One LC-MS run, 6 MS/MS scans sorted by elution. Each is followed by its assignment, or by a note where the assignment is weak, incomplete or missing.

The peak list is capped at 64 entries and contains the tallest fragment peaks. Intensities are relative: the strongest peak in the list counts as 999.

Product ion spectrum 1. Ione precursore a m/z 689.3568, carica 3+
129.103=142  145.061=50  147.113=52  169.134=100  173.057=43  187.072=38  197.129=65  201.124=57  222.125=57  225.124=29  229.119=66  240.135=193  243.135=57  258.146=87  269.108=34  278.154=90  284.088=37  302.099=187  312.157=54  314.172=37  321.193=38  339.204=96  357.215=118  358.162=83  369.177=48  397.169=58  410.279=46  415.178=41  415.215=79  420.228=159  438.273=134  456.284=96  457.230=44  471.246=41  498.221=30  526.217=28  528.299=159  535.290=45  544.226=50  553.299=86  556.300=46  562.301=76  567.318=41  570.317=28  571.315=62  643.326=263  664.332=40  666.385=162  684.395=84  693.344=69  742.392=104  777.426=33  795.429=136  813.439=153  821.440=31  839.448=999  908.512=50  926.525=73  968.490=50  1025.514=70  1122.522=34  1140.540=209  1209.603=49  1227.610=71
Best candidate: EKVVDIELN(+0.98)GEPVDLHMK (0.99)
Peak labels:
129.103=142[y1-H2O+]  145.061=50[int. N(+0.98)G-CO]  147.113=52[y1+]  169.134=100[int. PV-CO]  173.057=43[int. N(+0.98)G]  187.072=38[int. GE]  197.129=65[int. PV]  201.124=57[int. DI-CO]  222.125=57[unknown]  225.124=29[int. IE-H2O]  229.119=66[int. DI]  240.135=193[b2-H2O+]  243.135=57[int. IE]  258.146=87[b2+]  269.108=34[int. HM]  278.154=90[y2+]  284.088=37[int. N(+0.98)GE-H2O]  302.099=187[int. N(+0.98)GE]  312.157=54[int. PVD]  314.172=37[int. VVD]  321.193=38[unknown]  339.204=96[b3-H2O+]  357.215=118[b3+]  358.162=83[int. DIE]  369.177=48[unknown]  397.169=58[unknown]  410.279=46[unknown]  415.178=41[unknown]  415.215=79[y3+]  420.228=159[y7++]  438.273=134[b4-H2O+]  456.284=96[b4+]  457.230=44[int. VDIE]  471.246=41[int. DIEL]  498.221=30[unknown]  526.217=28[unknown]  528.299=159[y4+]  535.290=45[unknown]  544.226=50[unknown]  553.299=86[b5-H2O+]  556.300=46[unknown]  562.301=76[int. PVDLH]  567.318=41[unknown]  570.317=28[unknown]  571.315=62[b5+]  643.326=263[y5+]  664.332=40[unknown]  666.385=162[b6-H2O+]  684.395=84[b6+]  693.344=69[int. PVDLHM]  742.392=104[y6+]  777.426=33[unknown]  795.429=136[b7-H2O+]  813.439=153[b7+]  821.440=31[y7-H2O+]  839.448=999[y7+]  908.512=50[b8-H2O+]  926.525=73[b8+]  968.490=50[y8+]  1025.514=70[y9+]  1122.522=34[y10-H2O+]  1140.540=209[y10+]  1209.603=49[b11-H2O+]  1227.610=71[b11+]

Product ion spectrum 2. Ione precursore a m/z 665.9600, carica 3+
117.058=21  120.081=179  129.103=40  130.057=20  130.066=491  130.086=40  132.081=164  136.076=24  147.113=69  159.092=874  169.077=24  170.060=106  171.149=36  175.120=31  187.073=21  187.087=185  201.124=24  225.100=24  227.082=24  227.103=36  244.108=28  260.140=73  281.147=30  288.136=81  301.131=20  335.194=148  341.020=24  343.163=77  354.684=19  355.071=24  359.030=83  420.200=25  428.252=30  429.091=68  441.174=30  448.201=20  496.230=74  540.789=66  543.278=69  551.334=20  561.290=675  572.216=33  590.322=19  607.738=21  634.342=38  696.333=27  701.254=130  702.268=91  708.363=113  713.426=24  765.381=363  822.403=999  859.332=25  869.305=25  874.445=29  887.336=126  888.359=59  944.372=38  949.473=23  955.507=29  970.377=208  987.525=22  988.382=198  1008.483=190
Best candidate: SESHMEWTWGGFPESTK (0.99)
Peak labels:
117.058=21[unknown]  120.081=179[immonium F]  129.103=40[y1-H2O+]  130.057=20[unknown]  130.066=491[unknown]  130.086=40[y1-NH3+]  132.081=164[unknown]  136.076=24[unknown]  147.113=69[y1+]  159.092=874[y3-H2O++]  169.077=24[unknown]  170.060=106[unknown]  171.149=36[unknown]  175.120=31[unknown]  187.073=21[unknown]  187.087=185[unknown]  201.124=24[unknown]  225.100=24[int. SH]  227.082=24[unknown]  227.103=36[int. PE]  244.108=28[int. WG]  260.140=73[int. WT-CO]  281.147=30[y5++]  288.136=81[int. WT]  301.131=20[int. WGG]  335.194=148[y3+]  341.020=24[unknown]  343.163=77[unknown]  354.684=19[y6++]  355.071=24[unknown]  359.030=83[unknown]  420.200=25[unknown]  428.252=30[unknown]  429.091=68[unknown]  441.174=30[b4+]  448.201=20[int. WGGF]  496.230=74[y9-NH3++]  540.789=66[unknown]  543.278=69[y5-H2O+]  551.334=20[unknown]  561.290=675[y5+]  572.216=33[b5+]  590.322=19[unknown]  607.738=21[unknown]  634.342=38[unknown]  696.333=27[unknown]  701.254=130[b6+]  702.268=91[unknown]  708.363=113[y6+]  713.426=24[unknown]  765.381=363[y7+]  822.403=999[y8+]  859.332=25[unknown]  869.305=25[unknown]  874.445=29[unknown]  887.336=126[b7+]  888.359=59[unknown]  944.372=38[unknown]  949.473=23[unknown]  955.507=29[unknown]  970.377=208[b8-H2O+]  987.525=22[unknown]  988.382=198[b8+]  1008.483=190[y9+]

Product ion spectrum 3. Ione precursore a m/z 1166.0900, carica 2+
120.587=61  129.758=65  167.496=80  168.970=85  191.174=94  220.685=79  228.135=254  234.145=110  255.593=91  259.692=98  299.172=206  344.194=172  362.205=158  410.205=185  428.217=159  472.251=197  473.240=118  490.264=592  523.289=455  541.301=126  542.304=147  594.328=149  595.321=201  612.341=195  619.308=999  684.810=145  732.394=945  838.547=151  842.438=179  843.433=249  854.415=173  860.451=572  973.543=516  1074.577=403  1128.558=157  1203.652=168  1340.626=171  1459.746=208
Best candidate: EALNLAQMQEQTLQLEQQSK isolated at M+1 (0.90)
Peak labels:
120.587=61[unknown]  129.758=65[unknown]  167.496=80[unknown]  168.970=85[unknown]  191.174=94[unknown]  220.685=79[unknown]  228.135=254[int. LN]  234.145=110[y2+]  255.593=91[unknown]  259.692=98[unknown]  299.172=206[int. ALN]  344.194=172[y3-H2O+]  362.205=158[y3+]  410.205=185[b4-H2O+]  428.217=159[b4+]  472.251=197[y4-H2O+]  473.240=118[y4-NH3+]  490.264=592[y4+]  523.289=455[b5-H2O+]  541.301=126[b5+]  542.304=147[b5+ 13C]  594.328=149[b6-H2O+]  595.321=201[b6-NH3+]  612.341=195[b6+]  619.308=999[y5+]  684.810=145[unknown]  732.394=945[y6+]  838.547=151[unknown]  842.438=179[y7-H2O+]  843.433=249[y7-NH3+]  854.415=173[b8-NH3+]  860.451=572[y7+]  973.543=516[y8+]  1074.577=403[y9+]  1128.558=157[b10+]  1203.652=168[unknown]  1340.626=171[b12-NH3+]  1459.746=208[y12+]

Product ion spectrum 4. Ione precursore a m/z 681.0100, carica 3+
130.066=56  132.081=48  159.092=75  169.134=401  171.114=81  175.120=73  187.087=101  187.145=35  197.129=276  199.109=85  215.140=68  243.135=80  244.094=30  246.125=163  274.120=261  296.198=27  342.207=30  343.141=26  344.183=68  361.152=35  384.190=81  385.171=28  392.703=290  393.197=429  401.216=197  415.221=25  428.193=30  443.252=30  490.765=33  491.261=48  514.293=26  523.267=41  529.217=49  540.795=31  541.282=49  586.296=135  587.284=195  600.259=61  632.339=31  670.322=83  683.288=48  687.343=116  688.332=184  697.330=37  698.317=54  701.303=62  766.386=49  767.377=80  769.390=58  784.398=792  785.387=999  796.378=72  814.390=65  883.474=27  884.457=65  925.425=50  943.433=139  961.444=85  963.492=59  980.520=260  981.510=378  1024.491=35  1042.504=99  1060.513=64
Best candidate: SWSWATLEVPVPTGQ(+0.98)PER (0.98)
Peak labels:
130.066=56[unknown]  132.081=48[unknown]  159.092=75[immonium W]  169.134=401[int. VP-CO]  171.114=81[int. PT-CO]  175.120=73[y1+]  187.087=101[unknown]  187.145=35[int. TL-CO]  197.129=276[int. VP]  199.109=85[int. PT]  215.140=68[int. TL]  243.135=80[int. LE]  244.094=30[unknown]  246.125=163[a2+]  274.120=261[b2+]  296.198=27[int. VPV]  342.207=30[int. LEV]  343.141=26[b3-H2O+]  344.183=68[int. TLE]  361.152=35[b3+]  384.190=81[y3-NH3+]  385.171=28[unknown]  392.703=290[unknown]  393.197=429[y7++]  401.216=197[y3+]  415.221=25[int. ATLE]  428.193=30[unknown]  443.252=30[int. TLEV]  490.765=33[unknown]  491.261=48[y9++]  514.293=26[unknown]  523.267=41[unknown]  529.217=49[b4-H2O+]  540.795=31[y10++]  541.282=49[unknown]  586.296=135[unknown]  587.284=195[y5+]  600.259=61[b5-H2O+]  632.339=31[unknown]  670.322=83[y6-H2O+]  683.288=48[unknown]  687.343=116[unknown]  688.332=184[y6+]  697.330=37[unknown]  698.317=54[unknown]  701.303=62[b6-H2O+]  766.386=49[unknown]  767.377=80[y7-H2O+]  769.390=58[unknown]  784.398=792[unknown]  785.387=999[y7+]  796.378=72[unknown]  814.390=65[b7-H2O+]  883.474=27[unknown]  884.457=65[y8+]  925.425=50[unknown]  943.433=139[b8-H2O+]  961.444=85[b8+]  963.492=59[y9-H2O+]  980.520=260[unknown]  981.510=378[y9+]  1024.491=35[unknown]  1042.504=99[b9-H2O+]  1060.513=64[b9+]

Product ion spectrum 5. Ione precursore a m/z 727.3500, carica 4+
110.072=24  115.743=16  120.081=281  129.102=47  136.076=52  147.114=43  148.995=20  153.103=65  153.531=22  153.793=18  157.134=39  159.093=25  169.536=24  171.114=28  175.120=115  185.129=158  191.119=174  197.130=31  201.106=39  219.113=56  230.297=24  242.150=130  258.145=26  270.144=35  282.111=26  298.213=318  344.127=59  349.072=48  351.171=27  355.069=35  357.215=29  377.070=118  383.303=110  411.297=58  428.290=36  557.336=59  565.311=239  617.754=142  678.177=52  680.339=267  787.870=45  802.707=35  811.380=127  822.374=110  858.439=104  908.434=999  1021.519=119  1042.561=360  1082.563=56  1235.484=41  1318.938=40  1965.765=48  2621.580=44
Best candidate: DQHDTFFLRDPAEALQ(+0.98)LPMDYVQR (0.70); or DQHDTFFLRDPAEALQLPMDYVQR isolated at M+1 (0.15); or DQ(+0.98)HDTFFLRDPAEALQLPMDYVQR (0.05)
Peak labels, taking the likeliest candidate:
110.072=24[immonium H]  115.743=16[unknown]  120.081=281[immonium F]  129.102=47[unknown]  136.076=52[immonium Y]  147.114=43[unknown]  148.995=20[unknown]  153.103=65[unknown]  153.531=22[unknown]  153.793=18[unknown]  157.134=39[int. AL-CO]  159.093=25[unknown]  169.536=24[unknown]  171.114=28[unknown]  175.120=115[y1+]  185.129=158[int. AL]  191.119=174[unknown]  197.130=31[unknown]  201.106=39[unknown]  219.113=56[unknown]  230.297=24[unknown]  242.150=130[unknown]  258.145=26[unknown]  270.144=35[unknown]  282.111=26[unknown]  298.213=318[unknown]  344.127=59[int. PMD]  349.072=48[unknown]  351.171=27[unknown]  355.069=35[unknown]  357.215=29[unknown]  377.070=118[unknown]  383.303=110[unknown]  411.297=58[unknown]  428.290=36[unknown]  557.336=59[unknown]  565.311=239[y4+]  617.754=142[unknown]  678.177=52[unknown]  680.339=267[y5+]  787.870=45[unknown]  802.707=35[unknown]  811.380=127[y6+]  822.374=110[b14++]  858.439=104[unknown]  908.434=999[y7+]  1021.519=119[y8+]  1042.561=360[unknown]  1082.563=56[unknown]  1235.484=41[unknown]  1318.938=40[unknown]  1965.765=48[unknown]  2621.580=44[unknown]

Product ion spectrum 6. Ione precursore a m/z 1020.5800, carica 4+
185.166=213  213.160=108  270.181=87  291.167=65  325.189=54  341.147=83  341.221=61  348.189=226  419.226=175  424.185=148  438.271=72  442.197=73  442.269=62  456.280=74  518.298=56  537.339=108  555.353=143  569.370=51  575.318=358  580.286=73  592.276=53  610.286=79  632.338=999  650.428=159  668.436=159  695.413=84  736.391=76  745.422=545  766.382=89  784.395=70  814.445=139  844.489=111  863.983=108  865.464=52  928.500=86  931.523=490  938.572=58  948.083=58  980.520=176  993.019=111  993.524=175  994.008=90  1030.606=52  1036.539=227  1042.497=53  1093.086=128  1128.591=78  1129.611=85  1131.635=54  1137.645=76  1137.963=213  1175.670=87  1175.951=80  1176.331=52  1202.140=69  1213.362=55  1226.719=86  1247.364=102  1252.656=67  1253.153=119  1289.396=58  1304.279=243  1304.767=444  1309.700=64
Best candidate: VLGATLLPDLIQKVLTFALSEEVRPQDTVSVIGGVAGGSK isolated at M+1 (0.90)
Peak labels:
185.166=213[a2+]  213.160=108[b2+]  270.181=87[b3+]  291.167=65[y3+]  325.189=54[unknown]  341.147=83[int. PQD]  341.221=61[b4+]  348.189=226[y4+]  419.226=175[y5+]  424.185=148[unknown]  438.271=72[unknown]  442.197=73[int. PQDT]  442.269=62[b5+]  456.280=74[unknown]  518.298=56[y6+]  537.339=108[b6-H2O+]  555.353=143[b6+]  569.370=51[unknown]  575.318=358[y7+]  580.286=73[unknown]  592.276=53[unknown]  610.286=79[unknown]  632.338=999[y8+]  650.428=159[b7-H2O+]  668.436=159[b7+]  695.413=84[int. PDLIQK]  736.391=76[y16++]  745.422=545[y9+]  766.382=89[unknown]  784.395=70[unknown]  814.445=139[y17++]  844.489=111[y10+]  863.983=108[y18++]  865.464=52[unknown]  928.500=86[y19++]  931.523=490[y11+]  938.572=58[b18-H2O++]  948.083=58[unknown]  980.520=176[unknown]  993.019=111[y20++]  993.524=175[y20++ 13C]  994.008=90[unknown]  1030.606=52[y12+]  1036.539=227[y21++]  1042.497=53[unknown]  1093.086=128[y22++]  1128.591=78[y23++]  1129.611=85[unknown]  1131.635=54[y13+]  1137.645=76[y33+++]  1137.963=213[unknown]  1175.670=87[unknown]  1175.951=80[unknown]  1176.331=52[unknown]  1202.140=69[y24++]  1213.362=55[unknown]  1226.719=86[unknown]  1247.364=102[unknown]  1252.656=67[y25++]  1253.153=119[y25++ 13C]  1289.396=58[y38+++]  1304.279=243[b24++]  1304.767=444[unknown]  1309.700=64[unknown]

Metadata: The sample is from Homo sapiens. Digest: trypsin. Tandem mass spectra were obtained by HCD.